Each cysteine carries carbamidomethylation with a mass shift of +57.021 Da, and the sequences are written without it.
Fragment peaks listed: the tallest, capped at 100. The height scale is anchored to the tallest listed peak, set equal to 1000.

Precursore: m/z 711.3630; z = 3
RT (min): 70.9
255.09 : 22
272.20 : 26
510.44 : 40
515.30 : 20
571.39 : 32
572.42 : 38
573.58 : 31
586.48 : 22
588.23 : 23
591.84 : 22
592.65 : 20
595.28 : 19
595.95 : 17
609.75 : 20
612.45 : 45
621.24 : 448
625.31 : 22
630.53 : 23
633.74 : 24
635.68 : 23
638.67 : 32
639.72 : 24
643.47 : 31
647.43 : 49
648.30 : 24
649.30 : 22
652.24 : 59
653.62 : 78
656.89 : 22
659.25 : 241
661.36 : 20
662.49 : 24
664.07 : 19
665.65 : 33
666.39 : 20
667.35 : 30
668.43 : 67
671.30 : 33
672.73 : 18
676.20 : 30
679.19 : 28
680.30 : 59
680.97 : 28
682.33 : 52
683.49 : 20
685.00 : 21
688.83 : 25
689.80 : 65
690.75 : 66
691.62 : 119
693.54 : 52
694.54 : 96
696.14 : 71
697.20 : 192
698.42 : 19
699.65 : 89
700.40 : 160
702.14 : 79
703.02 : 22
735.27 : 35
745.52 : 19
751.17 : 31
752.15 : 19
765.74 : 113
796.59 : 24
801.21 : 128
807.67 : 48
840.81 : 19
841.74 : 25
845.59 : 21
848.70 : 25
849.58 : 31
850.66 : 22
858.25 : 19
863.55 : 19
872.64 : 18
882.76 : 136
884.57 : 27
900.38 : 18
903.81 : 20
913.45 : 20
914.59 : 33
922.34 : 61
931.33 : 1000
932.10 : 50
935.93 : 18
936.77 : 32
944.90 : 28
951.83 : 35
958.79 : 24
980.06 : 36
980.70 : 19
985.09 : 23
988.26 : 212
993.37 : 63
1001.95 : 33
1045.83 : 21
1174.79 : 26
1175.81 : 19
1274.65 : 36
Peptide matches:
- [Carbamyl]-NNPYANIIAVRKGEEDSAK | 80%
- something unlisted | 20%
Ion assignments:
ion	m/z
b(2)	272.20
y(17)+++	621.24
y(18)+++	659.25
b(12)++ or y(13)-H2O++	699.65
y(7)	735.27
y(14)++	765.74
y(15)++	801.21
y(16)++	882.76
y(17)++	931.33
y(18)++	988.26

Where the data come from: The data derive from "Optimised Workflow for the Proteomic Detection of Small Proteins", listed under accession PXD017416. Source species: Bacillus subtilis subsp. subtilis str. 168. Sample conditions: strain: 168 trp+; material: cells; extract: Lys-C digest; method: LTQ Orbitrap Elite, CID. Precursors were fragmented using CID. Expect fragment mass errors of up to 0.5 m/z.